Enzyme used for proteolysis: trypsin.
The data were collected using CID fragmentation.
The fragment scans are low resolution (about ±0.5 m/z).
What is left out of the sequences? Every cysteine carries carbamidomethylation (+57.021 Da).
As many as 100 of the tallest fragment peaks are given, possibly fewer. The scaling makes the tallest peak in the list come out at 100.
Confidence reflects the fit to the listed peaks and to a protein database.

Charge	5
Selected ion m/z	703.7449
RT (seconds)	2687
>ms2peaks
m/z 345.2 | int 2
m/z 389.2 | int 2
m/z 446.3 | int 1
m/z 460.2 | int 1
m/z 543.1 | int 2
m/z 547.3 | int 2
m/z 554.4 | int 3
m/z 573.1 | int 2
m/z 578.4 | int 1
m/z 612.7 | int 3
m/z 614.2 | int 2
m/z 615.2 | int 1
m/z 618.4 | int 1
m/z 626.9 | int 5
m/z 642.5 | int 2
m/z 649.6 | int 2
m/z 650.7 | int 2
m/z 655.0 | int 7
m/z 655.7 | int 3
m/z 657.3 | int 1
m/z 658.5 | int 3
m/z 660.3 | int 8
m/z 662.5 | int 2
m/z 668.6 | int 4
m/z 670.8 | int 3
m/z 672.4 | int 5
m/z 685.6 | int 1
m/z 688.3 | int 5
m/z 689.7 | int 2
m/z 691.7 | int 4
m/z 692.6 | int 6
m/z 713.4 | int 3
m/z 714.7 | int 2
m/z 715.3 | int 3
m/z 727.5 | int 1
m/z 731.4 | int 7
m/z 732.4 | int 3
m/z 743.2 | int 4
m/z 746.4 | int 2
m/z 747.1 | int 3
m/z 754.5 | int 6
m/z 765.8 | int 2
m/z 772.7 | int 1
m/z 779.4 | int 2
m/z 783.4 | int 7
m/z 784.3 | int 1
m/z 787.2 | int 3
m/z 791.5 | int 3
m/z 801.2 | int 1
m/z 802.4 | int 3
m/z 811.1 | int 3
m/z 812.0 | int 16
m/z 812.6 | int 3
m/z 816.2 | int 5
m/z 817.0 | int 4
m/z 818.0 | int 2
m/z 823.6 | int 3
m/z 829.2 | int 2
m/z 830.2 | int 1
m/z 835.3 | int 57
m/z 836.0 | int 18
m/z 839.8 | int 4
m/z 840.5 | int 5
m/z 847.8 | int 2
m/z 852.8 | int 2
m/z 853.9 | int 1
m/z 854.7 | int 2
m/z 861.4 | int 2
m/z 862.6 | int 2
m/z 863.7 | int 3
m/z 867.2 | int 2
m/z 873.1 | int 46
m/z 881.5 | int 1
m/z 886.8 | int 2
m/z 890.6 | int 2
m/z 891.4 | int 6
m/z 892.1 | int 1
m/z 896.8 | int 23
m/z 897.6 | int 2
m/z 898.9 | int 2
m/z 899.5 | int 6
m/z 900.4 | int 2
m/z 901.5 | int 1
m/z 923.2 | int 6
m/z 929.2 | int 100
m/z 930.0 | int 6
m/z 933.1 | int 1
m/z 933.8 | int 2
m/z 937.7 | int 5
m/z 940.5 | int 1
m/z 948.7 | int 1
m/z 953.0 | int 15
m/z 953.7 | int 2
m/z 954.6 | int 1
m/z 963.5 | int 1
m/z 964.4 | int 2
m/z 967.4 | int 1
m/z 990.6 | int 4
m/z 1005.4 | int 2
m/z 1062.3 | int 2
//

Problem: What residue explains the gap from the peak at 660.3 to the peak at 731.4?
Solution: They sit 71.1 apart, and that matches alanine (A) (residue mass 71.0).

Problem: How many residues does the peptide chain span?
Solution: A total of 33 residues.

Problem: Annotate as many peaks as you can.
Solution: 660.3 b6; 731.4 b7; 732.4 b7 13C; 835.3 y7; 873.1 y24^3+; 896.8 y25^3+; 899.5 b9; 900.4 b9 13C; 929.2 y26^3+; 953.0 y27^3+

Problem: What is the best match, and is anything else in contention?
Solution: {"TGIDCLAPALGSVHGPYKGEPNLGFKEMEEIGK": "98%"}